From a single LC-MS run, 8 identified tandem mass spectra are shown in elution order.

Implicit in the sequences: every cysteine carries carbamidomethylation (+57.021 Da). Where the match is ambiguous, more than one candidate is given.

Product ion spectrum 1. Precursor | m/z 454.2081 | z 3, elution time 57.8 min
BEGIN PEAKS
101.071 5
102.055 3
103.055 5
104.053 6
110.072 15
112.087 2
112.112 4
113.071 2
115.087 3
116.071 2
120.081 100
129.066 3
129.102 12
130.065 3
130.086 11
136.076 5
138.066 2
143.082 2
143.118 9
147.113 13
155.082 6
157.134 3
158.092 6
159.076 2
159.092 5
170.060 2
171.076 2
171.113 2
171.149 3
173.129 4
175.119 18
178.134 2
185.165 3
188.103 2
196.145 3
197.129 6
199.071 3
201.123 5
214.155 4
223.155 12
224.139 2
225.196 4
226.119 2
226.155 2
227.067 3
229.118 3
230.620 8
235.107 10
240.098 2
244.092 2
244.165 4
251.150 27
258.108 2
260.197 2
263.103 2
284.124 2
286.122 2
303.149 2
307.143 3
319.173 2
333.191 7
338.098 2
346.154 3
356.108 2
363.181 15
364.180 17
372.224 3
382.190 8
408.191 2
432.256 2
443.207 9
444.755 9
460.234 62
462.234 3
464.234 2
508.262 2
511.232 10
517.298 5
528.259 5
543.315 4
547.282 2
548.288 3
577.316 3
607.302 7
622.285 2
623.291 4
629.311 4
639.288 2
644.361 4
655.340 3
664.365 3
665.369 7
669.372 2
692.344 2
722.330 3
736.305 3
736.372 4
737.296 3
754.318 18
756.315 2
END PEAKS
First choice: HLMEQDFPGMR, 0.99
Monoisotopic mass: 1359.6064 Da | Bond coverage: 8 of 10
What each peak is: y1 175.12, y3 363.18, y4 460.23, y4²⁺ 230.62, y5 607.30, y6 722.33, b2 251.15, b3 382.19, b4 511.23, b5 639.29, b6 754.32, y1-NH3 158.09, y3-NH3 346.15, y4-NH3 443.21, b3-H2O 364.18, b6-H2O 736.31, b6-NH3 737.30, a2 223.16, int. PG 155.08, int. DF-CO 235.11, int. EQ-H2O 240.10, int. QD 244.09, int. EQ 258.11, int. DF 263.10, int. PGM 286.12, imm Q 101.07, imm E 102.06, imm M 104.05, imm H 110.07, imm R-NH3 112.09, imm F 120.08

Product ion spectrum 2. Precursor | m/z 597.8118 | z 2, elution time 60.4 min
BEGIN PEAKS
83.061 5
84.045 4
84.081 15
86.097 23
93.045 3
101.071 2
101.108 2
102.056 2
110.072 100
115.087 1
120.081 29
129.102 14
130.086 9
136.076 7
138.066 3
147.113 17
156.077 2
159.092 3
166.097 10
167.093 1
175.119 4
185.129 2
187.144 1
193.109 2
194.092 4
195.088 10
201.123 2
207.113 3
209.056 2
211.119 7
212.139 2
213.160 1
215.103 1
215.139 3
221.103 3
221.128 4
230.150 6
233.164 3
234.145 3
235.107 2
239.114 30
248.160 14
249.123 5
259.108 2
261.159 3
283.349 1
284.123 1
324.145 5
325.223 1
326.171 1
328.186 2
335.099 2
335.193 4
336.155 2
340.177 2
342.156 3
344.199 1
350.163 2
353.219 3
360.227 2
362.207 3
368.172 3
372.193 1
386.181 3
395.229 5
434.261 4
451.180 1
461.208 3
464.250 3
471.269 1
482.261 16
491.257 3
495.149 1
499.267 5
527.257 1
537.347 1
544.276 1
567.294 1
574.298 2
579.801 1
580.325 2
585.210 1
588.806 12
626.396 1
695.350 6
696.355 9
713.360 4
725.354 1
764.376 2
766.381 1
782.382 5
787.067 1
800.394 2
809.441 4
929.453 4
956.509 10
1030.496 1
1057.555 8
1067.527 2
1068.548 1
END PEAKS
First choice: HTFIVDSFTK, 0.99
Monoisotopic mass: 1193.6081 Da | Bond coverage: 8 of 9
What each peak is: y1 147.11, y2 248.16, y3 395.23, y4 482.26, y6 696.36, y7 809.44, y8 956.51, y9 1057.56, b2 239.11, b3 386.18, b4 499.27, b6 713.36, b7 800.39, y1-H2O 129.10, y1-NH3 130.09, y2-H2O 230.15, y4-H2O 464.25, b2-H2O 221.10, b3-H2O 368.17, b5-H2O 580.33, b6-H2O 695.35, b7-H2O 782.38, b8-H2O 929.45, b9-H2O 1030.50, a2 211.12, a4 471.27, prec-H2O²⁺ 588.81, int. SF-CO 207.11, int. IV 213.16, int. VD 215.10, int. TF-CO 221.13, int. FI-CO 233.16, int. SF 235.11, int. TF 249.12, int. FI 261.16, int. IVD 328.19, int. SFT 336.16, int. TFI-H2O 344.20, int. FIV 360.23, int. TFI 362.21, int. DSFT 451.18, imm K-NH3 84.08, imm L/I 86.10, imm K 101.11, imm H 110.07, imm F 120.08

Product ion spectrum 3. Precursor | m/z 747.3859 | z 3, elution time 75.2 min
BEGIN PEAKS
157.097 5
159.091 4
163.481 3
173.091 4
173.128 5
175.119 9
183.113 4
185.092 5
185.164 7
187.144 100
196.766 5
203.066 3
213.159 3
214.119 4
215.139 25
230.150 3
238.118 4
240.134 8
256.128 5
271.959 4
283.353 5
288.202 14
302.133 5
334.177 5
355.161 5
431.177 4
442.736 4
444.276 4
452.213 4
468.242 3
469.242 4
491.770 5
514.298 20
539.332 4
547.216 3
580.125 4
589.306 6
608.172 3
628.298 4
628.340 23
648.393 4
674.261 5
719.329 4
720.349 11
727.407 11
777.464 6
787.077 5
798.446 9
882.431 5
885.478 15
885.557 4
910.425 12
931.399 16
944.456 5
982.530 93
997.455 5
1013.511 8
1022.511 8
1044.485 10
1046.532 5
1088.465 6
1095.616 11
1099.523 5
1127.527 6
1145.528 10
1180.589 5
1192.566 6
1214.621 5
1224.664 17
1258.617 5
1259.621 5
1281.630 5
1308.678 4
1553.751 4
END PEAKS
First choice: TLSDVEDQKELPSAVNPELR, 0.99
Monoisotopic mass: 2239.1332 Da | Bond coverage: 11 of 19
What each peak is: y1 175.12, y2 288.20, y4 514.30, y5 628.34, y6 727.41, y7 798.45, y8 885.48, y9 982.53, y9²⁺ 491.77, y10 1095.62, y11 1224.66, y18²⁺ 1013.51, b2 215.14, b10 1145.53, b11 1258.62, b10-H2O 1127.53, a2 187.14, int. PS-CO 157.10, int. PS 185.09, int. SD 203.07, int. VN 214.12, int. PSA-H2O 238.12, int. PSA 256.13, int. SDV 302.13, int. SDVE 431.18, int. PSAVN 469.24, b11 M+1 1259.62

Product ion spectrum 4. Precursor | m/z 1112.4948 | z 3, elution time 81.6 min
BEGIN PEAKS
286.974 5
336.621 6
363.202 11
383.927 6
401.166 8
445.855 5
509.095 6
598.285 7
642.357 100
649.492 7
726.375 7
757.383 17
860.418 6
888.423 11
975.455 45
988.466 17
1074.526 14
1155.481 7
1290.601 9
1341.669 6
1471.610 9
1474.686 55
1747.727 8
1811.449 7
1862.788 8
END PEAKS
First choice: AGVYPEKDQPESEDAMNPSDTVSMDPQLER, 0.90
Monoisotopic mass: 3334.4606 Da | Bond coverage: 9 of 29
What each peak is: y5 642.36, y6 757.38, y7 888.42, y8 975.46, y9 1074.53, y11 1290.60, y13 1474.69, b8 860.42, b9 988.47, int. PSDT 401.17, int. PEKDQ 598.29

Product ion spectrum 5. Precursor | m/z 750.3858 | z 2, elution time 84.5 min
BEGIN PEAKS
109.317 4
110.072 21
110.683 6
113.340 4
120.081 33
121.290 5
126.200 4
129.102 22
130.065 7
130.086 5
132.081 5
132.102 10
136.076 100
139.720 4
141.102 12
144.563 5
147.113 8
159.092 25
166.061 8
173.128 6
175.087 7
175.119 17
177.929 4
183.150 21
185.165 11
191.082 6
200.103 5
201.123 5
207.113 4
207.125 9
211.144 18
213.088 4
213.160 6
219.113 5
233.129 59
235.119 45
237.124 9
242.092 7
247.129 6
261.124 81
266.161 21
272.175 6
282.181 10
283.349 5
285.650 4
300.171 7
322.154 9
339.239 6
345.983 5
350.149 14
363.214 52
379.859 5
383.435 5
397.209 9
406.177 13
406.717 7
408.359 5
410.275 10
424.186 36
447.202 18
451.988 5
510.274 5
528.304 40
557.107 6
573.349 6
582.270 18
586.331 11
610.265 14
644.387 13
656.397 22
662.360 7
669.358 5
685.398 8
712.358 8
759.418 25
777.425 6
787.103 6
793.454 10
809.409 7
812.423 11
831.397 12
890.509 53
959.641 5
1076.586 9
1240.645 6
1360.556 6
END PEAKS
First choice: YPYWPHKPIADL, 0.99
Monoisotopic mass: 1498.7609 Da | Bond coverage: 8 of 11
What each peak is: y1 132.10, y2 247.13, y5 528.30, y6 656.40, y7 793.45, y8 890.51, y9 1076.59, b2 261.12, b3 424.19, b4 610.27, b3-H2O 406.18, a2 233.13, a4 582.27, int. PI-CO 183.15, int. PH-CO 207.13, int. PI 211.14, int. PH 235.12, int. HK 266.16, int. PIA 282.18, int. YW-CO 322.15, int. KPI 339.24, int. YW 350.15, int. PHK 363.21, int. PIAD 397.21, int. KPIA 410.28, int. PYW 447.20, int. PHKPI 573.35, int. PHKPIA 644.39, int. PYWPHK 809.41, imm H 110.07, imm Y 136.08, imm W 159.09

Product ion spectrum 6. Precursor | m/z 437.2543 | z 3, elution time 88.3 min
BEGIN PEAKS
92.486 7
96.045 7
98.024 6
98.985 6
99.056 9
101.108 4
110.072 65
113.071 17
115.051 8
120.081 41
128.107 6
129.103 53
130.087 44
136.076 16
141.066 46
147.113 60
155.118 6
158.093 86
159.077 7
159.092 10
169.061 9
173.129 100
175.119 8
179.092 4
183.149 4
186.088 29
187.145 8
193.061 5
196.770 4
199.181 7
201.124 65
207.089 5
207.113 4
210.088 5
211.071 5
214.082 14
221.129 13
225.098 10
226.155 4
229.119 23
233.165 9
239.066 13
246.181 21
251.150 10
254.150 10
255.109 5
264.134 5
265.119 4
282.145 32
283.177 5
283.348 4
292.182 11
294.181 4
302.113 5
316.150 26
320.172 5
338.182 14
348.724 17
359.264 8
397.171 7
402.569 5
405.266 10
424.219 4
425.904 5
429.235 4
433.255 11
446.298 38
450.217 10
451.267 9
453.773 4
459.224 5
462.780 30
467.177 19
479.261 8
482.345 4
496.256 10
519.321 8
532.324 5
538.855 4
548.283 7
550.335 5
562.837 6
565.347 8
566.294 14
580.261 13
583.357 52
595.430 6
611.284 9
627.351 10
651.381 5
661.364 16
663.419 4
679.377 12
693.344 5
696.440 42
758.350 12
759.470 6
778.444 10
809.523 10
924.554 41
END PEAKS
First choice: NASIDILHSIVK, 0.99
Monoisotopic mass: 1308.7402 Da | Bond coverage: 10 of 11
What each peak is: y1 147.11, y2 246.18, y3 359.26, y4 446.30, y5 583.36, y5²⁺ 292.18, y6 696.44, y6²⁺ 348.72, y7 809.52, y7²⁺ 405.27, y8 924.55, y8²⁺ 462.78, y9²⁺ 519.32, y10²⁺ 562.84, b2 186.09, y1-H2O 129.10, y1-NH3 130.09, y5-H2O 565.35, y5-H2O²⁺ 283.18, y8-H2O²⁺ 453.77, b2-NH3 169.06, b3-H2O 255.11, b8-NH3²⁺ 424.22, a2 158.09, int. SID 316.15, int. LHS-H2O 320.17, int. LHS 338.18, int. SIDI 429.24, int. ILHS 451.27, int. DILH 479.26, imm K 101.11, imm H 110.07

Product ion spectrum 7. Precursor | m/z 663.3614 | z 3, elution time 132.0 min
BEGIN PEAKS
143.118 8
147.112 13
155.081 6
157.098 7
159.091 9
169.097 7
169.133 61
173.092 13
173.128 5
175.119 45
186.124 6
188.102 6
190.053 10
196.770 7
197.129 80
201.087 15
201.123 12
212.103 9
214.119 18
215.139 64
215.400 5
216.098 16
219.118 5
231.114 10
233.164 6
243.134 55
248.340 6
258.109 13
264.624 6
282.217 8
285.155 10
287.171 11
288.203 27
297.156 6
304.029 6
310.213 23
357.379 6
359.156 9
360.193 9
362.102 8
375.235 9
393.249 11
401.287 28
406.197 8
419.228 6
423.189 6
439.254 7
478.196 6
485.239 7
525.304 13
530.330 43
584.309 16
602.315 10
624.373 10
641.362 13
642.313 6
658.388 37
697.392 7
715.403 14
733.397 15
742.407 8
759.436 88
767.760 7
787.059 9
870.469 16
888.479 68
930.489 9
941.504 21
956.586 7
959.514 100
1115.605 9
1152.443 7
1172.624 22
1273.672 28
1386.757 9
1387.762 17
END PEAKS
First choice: ELYPVITGGVAETQELLR, 0.99
Monoisotopic mass: 1987.0626 Da | Bond coverage: 15 of 17
What each peak is: y1 175.12, y2 288.20, y3 401.29, y4 530.33, y5 658.39, y6 759.44, y7 888.48, y8 959.51, y10 1115.61, y11 1172.62, y12 1273.67, y13 1386.76, b2 243.13, b3 406.20, b5 602.32, b6 715.40, b9 930.49, y5-NH3 641.36, y6-NH3 742.41, y7-H2O 870.47, y8-H2O 941.50, b4-H2O 485.24, b5-H2O 584.31, b6-H2O 697.39, a2 215.14, int. GV 157.10, int. PV-CO 169.13, int. AE-CO 173.09, int. PV 197.13, int. AE 201.09, int. GGV 214.12, int. TGG 216.10, int. QE 258.11, int. GGVA 285.16, int. PVI 310.21, int. ETQ 359.16, int. YPV 360.19, int. PVITGG 525.30

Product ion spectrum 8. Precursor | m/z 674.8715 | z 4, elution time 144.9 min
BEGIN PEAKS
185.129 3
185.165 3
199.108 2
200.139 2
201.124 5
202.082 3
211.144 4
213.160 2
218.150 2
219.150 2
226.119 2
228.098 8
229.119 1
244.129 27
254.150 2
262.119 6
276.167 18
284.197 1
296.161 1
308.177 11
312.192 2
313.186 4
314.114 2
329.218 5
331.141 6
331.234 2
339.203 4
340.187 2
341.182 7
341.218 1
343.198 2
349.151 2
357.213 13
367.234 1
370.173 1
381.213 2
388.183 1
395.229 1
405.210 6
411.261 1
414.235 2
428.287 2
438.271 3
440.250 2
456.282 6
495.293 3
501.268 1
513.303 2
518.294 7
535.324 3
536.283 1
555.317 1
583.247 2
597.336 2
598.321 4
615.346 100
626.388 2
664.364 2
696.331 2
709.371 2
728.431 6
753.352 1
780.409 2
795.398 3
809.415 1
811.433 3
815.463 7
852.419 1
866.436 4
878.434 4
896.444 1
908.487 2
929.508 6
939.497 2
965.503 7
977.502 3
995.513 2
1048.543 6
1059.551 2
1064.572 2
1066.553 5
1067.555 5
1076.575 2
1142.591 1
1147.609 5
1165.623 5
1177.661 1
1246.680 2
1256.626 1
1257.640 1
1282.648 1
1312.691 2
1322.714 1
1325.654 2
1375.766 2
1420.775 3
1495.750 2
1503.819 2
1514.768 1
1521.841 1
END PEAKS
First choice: TAALVGISTAADHIVTVFNSLPLETR, 0.99
Monoisotopic mass: 2695.4545 Da | Bond coverage: 16 of 25
What each peak is: y2 276.17, y3 405.21, y4 518.29, y5 615.35, y5²⁺ 308.18, y6 728.43, y7 815.46, y8 929.51, y9 1076.58, y12 1375.77, b3 244.13, b4 357.21, b5 456.28, b6 513.30, b7 626.39, b15 1420.78, b16 1521.84, y3-NH3 388.18, y4-NH3 501.27, y5-H2O 597.34, y5-NH3 598.32, y9-NH3 1059.55, b3-H2O 226.12, b4-H2O 339.20, b5-H2O 438.27, b6-H2O 495.29, b16-H2O 1503.82, a4 329.22, a5 428.29, int. AL 185.13, int. LV-CO 185.17, int. IS 201.12, int. NS 202.08, int. LP 211.14, int. LV 213.16, int. FN 262.12, int. ALV 284.20, int. FNS-H2O 331.14, int. PLE 340.19, int. ALVG 341.22, int. FNS 349.15, int. SLPL 411.26

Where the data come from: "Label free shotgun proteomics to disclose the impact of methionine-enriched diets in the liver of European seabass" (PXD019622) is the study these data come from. The material is from Dicentrarchus labrax. European seabass juveniles were fed plant-based diets with four dietary methionine levels (0.77%, 1%, 1.36% and 1.66% w/w; 1% is the reference diet) for 85 days in triplicate tanks. Liver proteomes of three fish per tank (nine per diet) were compared by label-free shotgun proteomics to assess the hepatic response to methionine supplementation. Experimental condition: material: liver; time: 85 days of feeding. The enzyme used for digestion was trypsin. MS instrument: Q Exactive.